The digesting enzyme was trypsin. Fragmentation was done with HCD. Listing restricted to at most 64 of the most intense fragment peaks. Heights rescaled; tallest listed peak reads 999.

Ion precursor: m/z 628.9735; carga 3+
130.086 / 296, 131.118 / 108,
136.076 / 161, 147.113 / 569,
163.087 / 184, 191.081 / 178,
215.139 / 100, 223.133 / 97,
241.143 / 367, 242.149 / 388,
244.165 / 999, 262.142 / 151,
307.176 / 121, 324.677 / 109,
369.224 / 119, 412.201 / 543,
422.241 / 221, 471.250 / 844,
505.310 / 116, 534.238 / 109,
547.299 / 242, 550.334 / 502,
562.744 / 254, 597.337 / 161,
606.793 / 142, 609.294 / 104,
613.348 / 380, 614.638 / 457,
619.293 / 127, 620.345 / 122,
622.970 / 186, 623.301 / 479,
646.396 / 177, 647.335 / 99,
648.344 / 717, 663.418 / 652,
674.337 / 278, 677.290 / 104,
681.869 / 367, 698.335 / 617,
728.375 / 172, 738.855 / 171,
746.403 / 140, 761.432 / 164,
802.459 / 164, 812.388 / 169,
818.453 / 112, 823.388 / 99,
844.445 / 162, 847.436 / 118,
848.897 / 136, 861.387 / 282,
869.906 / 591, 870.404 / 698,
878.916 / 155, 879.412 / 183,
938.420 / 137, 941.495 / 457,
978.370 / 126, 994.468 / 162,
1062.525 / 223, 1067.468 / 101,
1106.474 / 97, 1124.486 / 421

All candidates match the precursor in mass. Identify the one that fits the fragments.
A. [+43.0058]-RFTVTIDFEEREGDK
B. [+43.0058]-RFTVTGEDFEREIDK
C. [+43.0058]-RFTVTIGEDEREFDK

Which one? C, [+43.0058]-RFTVTIGEDEREFDK.

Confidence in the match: very strong, 99%
Ions assigned:
- 147.113: y1+ +K
- 262.142: y2+ +D
- 823.388: y6+
- 412.201: y6++
- 938.420: y7+ +D
- 1067.468: y8+ +E
- 534.238: y8++
- 1124.486: y9+ +G
- 562.744: y9++
- 619.293: y10++ +I
- 547.299: b4+
- 648.344: b5+ +T
- 324.677: b5++
- 761.432: b6+ +I
- 818.453: b7+ +G
- 1062.525: b9+ +ED
- 674.337: b11++ +ER
- 738.855: b12++ +E
- 812.388: b13++ +F
- 869.906: b14++ +D
- 130.086: y1-NH3+
- 1106.474: y9-H2O+
- 861.387: b14-NH3++
- 622.970: precursor-H2O+++
- 623.301: precursor-NH3+++
- 870.404: b14++ 13C